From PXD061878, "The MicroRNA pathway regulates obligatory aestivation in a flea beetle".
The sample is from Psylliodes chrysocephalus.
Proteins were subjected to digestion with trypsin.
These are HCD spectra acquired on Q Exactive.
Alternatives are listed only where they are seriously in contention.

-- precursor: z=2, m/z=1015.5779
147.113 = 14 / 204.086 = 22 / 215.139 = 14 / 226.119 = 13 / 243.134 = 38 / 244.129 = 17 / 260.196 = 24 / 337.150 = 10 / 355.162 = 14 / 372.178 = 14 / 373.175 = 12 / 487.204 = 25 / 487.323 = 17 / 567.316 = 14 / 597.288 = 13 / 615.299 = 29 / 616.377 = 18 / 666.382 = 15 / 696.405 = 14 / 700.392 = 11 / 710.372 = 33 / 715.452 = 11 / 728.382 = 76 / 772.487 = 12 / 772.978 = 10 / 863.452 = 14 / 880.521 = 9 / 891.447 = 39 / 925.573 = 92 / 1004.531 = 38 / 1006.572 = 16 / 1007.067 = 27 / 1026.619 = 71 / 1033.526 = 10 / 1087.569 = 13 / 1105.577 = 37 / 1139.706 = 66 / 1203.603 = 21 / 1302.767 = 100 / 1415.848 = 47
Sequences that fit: {"LEEDKLYLTPIVEQVIK": "99%"}
Mods: none; Calculated mass: 2029.1347 Da; Precursor error: +3.2 ppm; Share of listed intensity explained: 86%; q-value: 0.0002; Taxon: Psylliodes chrysocephalus
Peak labels:
147.113 = 14 y1 / 204.086 = 22 ? / 215.139 = 14 a2 / 226.119 = 13 ? / 243.134 = 38 b2 / 244.129 = 17 internal-DK / 260.196 = 24 y2 / 337.150 = 10 ? / 355.162 = 14 internal-EDK-H2O / 372.178 = 14 b3 / 373.175 = 12 internal-EDK / 487.204 = 25 b4 / 487.323 = 17 y4 / 567.316 = 14 internal-PIVEQ / 597.288 = 13 b5-H2O / 615.299 = 29 b5 / 616.377 = 18 ? / 666.382 = 15 internal-PIVEQV / 696.405 = 14 ? / 700.392 = 11 a6 / 710.372 = 33 b6-H2O / 715.452 = 11 ? / 728.382 = 76 b6 / 772.487 = 12 ? / 772.978 = 10 ? / 863.452 = 14 a7 / 880.521 = 9 ? / 891.447 = 39 b7 / 925.573 = 92 y8 / 1004.531 = 38 b8 / 1006.572 = 16 precursor-H2O(2+) / 1007.067 = 27 precursor-NH3(2+) / 1026.619 = 71 y9 / 1033.526 = 10 ? / 1087.569 = 13 b9-H2O / 1105.577 = 37 b9 / 1139.706 = 66 y10 / 1203.603 = 21 ? / 1302.767 = 100 y11 / 1415.848 = 47 y12